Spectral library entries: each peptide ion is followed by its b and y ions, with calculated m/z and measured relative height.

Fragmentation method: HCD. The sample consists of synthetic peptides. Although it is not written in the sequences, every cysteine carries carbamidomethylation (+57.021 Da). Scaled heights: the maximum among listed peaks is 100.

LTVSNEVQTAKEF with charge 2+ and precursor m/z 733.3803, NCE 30
166.086[38] = y1
215.139[100] = b2
295.129[10] = y2
314.207[5] = b3
401.239[10] = b4
423.224[76] = y3
476.243[4] = y8²⁺
494.261[33] = y4
576.780[4] = y10²⁺
595.309[53] = y5
626.314[16] = y11²⁺
644.325[19] = b6
650.841[8] = b12²⁺
723.367[40] = y6
743.393[8] = b7
822.436[48] = y7
951.478[27] = y8
1043.537[6] = b10
1065.521[37] = y9
1152.553[100] = y10
1251.622[55] = y11
1300.674[4] = b12
1352.669[10] = y12

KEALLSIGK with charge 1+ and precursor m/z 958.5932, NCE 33
147.113[7] = y1
204.134[53] = y2
258.145[38] = b2
317.218[29] = y3
329.182[29] = b3
404.250[94] = y4
442.266[70] = b4
517.334[80] = y5
555.350[100] = b5
630.419[31] = y6
642.382[93] = b6
701.456[40] = y7
755.466[72] = b7
812.488[21] = b8
830.498[27] = y8

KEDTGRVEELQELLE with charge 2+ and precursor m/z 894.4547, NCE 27
148.060[6] = y1
261.145[11] = y2
373.172[7] = b3
374.229[2] = y3
503.271[3] = y4
579.293[4] = b10²⁺
631.330[2] = y5
643.323[13] = b11²⁺
687.342[3] = b6
707.844[58] = b12²⁺
764.386[100] = b13²⁺
820.928[66] = b14²⁺
915.453[5] = b8
1044.496[3] = b9
1157.580[10] = b10
1285.638[5] = b11
1414.681[3] = b12
1415.738[4] = y12

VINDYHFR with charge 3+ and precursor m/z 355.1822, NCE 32
175.119[59] = y1
213.160[5] = b2
230.127[40] = y3²⁺
311.658[26] = y4²⁺
322.187[99] = y2
369.172[18] = y5²⁺
426.193[11] = y6²⁺
459.246[97] = y3
605.293[10] = b5
622.310[100] = y4
737.337[66] = y5
851.379[70] = y6

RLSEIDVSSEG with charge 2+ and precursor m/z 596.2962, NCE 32
205.082[6] = y2
292.114[5] = y3
300.179[1] = b5²⁺
357.224[2] = b3
357.693[4] = b6²⁺
379.146[3] = y4
407.227[3] = b7²⁺
450.743[3] = b8²⁺
486.267[13] = b4
599.351[13] = b5
714.378[100] = b6
813.446[31] = b7
900.479[23] = b8
987.511[18] = b9

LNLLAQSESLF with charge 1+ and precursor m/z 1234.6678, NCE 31
228.134[67] = b2
279.170[4] = y2
341.218[100] = b3
454.302[20] = b4
525.340[13] = b5
653.398[16] = b6
710.336[4] = y6
740.430[9] = b7
869.473[5] = b8
956.505[5] = b9

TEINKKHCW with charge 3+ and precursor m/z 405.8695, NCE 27
205.097[4] = y1
231.098[19] = b2
365.128[15] = y2
379.692[3] = y5²⁺
426.240[1] = b7²⁺
436.713[24] = y6²⁺
493.255[100] = y7²⁺
502.187[11] = y3
506.256[9] = b8²⁺
557.777[48] = y8²⁺
630.282[8] = y4
714.414[3] = b6
758.377[7] = y5
872.420[8] = y6

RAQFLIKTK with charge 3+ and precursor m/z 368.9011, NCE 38
147.113[17] = y1
178.606[5] = b3²⁺
228.146[40] = b2
245.173[31] = y4²⁺
248.160[54] = y2
356.204[100] = b3
376.255[22] = y3
489.340[12] = y4
503.272[36] = b4
602.424[2] = y5
616.357[7] = b5

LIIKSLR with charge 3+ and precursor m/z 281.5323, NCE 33
175.119[51] = y1
227.175[2] = b2
252.169[3] = y4²⁺
288.203[9] = y2
308.711[3] = y5²⁺
375.235[64] = y3
503.330[100] = y4
616.414[28] = y5

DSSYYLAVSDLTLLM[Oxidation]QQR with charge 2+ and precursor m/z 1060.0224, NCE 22
175.119[14] = y1
290.098[1] = b3
303.178[11] = y2
431.236[24] = y3
453.162[7] = b4
578.271[57] = y4
616.225[20] = b5
691.356[52] = y5
729.309[22] = b6
800.346[40] = b7
804.440[29] = y6
833.945[3] = y14²⁺
899.415[42] = b8
905.487[34] = y7
915.477[1] = y15²⁺
986.447[12] = b9
1018.571[15] = y8
1101.474[8] = b10
1133.598[28] = y9
1214.558[12] = b11
1220.630[100] = y10
1315.605[10] = b12
1319.699[42] = y11
1390.736[41] = y12
1428.689[5] = b13
1503.820[17] = y13
1541.773[9] = b14
1666.883[5] = y14
1688.809[1] = b15
1816.867[1] = b16